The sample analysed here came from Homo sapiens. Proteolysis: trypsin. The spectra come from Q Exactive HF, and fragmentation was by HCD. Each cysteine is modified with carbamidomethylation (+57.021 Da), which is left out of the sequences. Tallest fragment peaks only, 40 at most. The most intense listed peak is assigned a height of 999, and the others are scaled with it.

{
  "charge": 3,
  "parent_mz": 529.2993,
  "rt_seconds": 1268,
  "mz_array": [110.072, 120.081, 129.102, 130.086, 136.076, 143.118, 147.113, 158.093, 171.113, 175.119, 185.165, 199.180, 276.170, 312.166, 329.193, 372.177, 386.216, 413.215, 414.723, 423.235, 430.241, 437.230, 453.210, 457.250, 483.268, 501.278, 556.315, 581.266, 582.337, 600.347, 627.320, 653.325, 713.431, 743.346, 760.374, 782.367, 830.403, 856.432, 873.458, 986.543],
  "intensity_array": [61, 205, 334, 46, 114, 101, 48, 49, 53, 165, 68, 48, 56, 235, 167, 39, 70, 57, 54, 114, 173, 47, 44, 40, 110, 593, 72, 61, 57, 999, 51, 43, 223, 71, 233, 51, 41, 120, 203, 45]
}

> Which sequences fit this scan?
FKQQGGNIIVATPGR
Reliability: confident, 98%

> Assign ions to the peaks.
175.119 y_1; 329.193 y_3; 430.241 y_4; 501.278 y_5; 600.347 y_6; 713.431 y_7; 276.170 b_2; 760.374 b_7; 873.458 b_8; 437.230 b_8++; 986.543 b_9; 158.093 y_1-NH3; 312.166 y_3-NH3; 413.215 y_4-NH3; 483.268 y_5-H2O; 582.337 y_6-H2O; 386.216 b_3-H2O; 743.346 b_7-NH3; 372.177 b_7-NH3++; 856.432 b_8-NH3; 143.118 int(VA-CO); 171.113 int(VA); 120.081 immonium F